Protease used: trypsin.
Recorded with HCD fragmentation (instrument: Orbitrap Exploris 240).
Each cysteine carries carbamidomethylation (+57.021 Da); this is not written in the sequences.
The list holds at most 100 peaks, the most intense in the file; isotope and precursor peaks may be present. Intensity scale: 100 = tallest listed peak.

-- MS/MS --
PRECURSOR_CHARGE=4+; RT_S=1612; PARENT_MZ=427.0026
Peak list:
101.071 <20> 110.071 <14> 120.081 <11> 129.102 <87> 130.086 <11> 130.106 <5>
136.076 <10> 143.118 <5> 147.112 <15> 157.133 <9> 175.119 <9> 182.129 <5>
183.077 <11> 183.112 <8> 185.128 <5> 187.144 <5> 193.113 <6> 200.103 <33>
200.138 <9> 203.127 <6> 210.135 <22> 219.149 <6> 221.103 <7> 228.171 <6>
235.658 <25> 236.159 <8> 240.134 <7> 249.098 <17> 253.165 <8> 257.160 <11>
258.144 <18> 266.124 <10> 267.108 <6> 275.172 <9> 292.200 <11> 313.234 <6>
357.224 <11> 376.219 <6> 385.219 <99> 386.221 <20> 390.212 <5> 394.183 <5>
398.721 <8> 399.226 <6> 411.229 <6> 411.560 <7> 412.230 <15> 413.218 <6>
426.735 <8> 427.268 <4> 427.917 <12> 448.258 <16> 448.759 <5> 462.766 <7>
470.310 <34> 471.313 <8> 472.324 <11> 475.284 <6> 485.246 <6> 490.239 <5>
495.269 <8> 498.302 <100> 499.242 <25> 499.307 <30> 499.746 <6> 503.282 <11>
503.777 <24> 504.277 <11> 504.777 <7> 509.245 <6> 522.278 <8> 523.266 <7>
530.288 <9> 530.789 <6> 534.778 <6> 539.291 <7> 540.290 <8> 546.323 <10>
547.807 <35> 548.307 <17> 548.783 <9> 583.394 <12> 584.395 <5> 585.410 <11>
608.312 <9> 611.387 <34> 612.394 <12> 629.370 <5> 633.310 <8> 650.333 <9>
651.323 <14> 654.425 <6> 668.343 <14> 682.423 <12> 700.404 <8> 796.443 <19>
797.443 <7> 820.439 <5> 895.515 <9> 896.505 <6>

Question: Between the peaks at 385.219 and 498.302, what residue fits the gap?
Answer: They sit 113.083 apart, and that matches leucine or isoleucine (L/I) (residue mass 113.084).

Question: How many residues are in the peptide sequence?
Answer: 14 residues.

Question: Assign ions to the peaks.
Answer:
y1 +K	147.112
y2 +Q	275.172
y3 +H	412.230
y4 +Q	540.290
y5 +Q	668.343
y6 +K	796.443
y6^2	398.721
y7 +V	895.515
y7^2	448.258
y9^2 +AQ	547.807
b3 +IRD	385.219
b3^2	193.113
b4 +I	498.302
b5 +L	611.387
b6 +A	682.423
y1-18	129.102
y1-17	130.086
y2-18	257.160
y2-17	258.144
y4-18	522.278
y4-17	523.266
y5-17	651.323
y6-17^2	390.212
y8-17^2	503.777
y9-17^2	539.291
b2-17	253.165
a3	357.224
a4	470.310
a5	583.394
a6	654.425
LA-28 internal	157.133
LA internal	185.128
AQ internal	200.103
VK internal	228.171
QH internal	266.124
QQH internal	394.183
AQVK internal	427.268
imm(Q)	101.071
imm(H)	110.071
y1-18 iso1	130.106
b3 iso1	386.221
y6^2 iso1	399.226
y7^2 iso1	448.759
a4 iso1	471.313
b4 iso1	499.307
y8-17^2 iso1	504.277
y8-17^2 iso2	504.777
y9^2 iso1	548.307
a5 iso1	584.395
b5 iso1	612.394
y6 iso1	797.443

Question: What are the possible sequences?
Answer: IRDILAQVKQQHQK [confident]

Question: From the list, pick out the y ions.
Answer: y1, y2, y3, y4, y5, y6, y7 and y9.

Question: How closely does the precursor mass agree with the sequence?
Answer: Referenced to the computed m/z of 427.0021, the error is +1.1 ppm.

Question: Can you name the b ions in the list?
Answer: b3, b4, b5 and b6.

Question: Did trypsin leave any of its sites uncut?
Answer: Cleavage did not occur after R2 and K9; the total is 2.